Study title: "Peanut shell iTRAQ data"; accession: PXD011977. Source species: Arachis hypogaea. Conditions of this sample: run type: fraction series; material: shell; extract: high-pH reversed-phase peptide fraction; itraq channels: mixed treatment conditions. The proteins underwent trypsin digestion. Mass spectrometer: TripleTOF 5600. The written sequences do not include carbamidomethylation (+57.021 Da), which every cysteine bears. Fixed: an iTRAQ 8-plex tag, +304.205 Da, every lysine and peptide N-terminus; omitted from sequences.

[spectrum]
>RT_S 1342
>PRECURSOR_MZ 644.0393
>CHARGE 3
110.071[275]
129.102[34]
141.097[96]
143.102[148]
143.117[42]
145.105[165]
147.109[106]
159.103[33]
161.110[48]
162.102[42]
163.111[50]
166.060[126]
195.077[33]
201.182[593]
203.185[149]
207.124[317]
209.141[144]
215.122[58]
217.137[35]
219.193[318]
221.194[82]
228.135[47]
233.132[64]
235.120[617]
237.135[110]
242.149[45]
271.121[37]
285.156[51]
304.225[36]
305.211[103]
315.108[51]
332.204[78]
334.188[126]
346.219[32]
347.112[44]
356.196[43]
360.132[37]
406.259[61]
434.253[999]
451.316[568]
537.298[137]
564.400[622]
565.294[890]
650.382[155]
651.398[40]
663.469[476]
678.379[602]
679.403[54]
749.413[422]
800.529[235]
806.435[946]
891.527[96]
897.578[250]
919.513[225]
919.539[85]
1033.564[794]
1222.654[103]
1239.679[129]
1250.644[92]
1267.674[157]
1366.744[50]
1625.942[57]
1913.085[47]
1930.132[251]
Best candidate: EMIAGLNPHVIK
ID confidence: almost certain, 99%
PTMs: only the fixed ones
Molecular formula: C73[13C]14H148N22[15N]2O22S
Error: -19.2 ppm
Intensity explained: 77%
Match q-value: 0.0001
Matched peaks: 110.07 (imm H); 207.12 (PH-CO internal); 209.14 (HV-CO internal); 228.14 (LN internal); 235.12 (PH internal); 237.14 (HV internal); 242.15 (IAG internal); 285.16 (GLN internal); 305.21 (tag ion); 334.19 (PHV internal); 406.26 (a1); 434.25 (b1); 451.32 (y1); 537.30 (a2); 564.40 (y2); 565.29 (b2); 650.38 (a3); 663.47 (y3); 678.38 (b3); 749.41 (b4); 800.53 (y4); 806.44 (b5); 891.53 (a6); 897.58 (y5); 919.51 (b6); 1033.56 (b7); 1239.68 (a9); 1250.64 (b9-NH3); 1267.67 (b9); 1366.74 (b10); 1930.13 (p)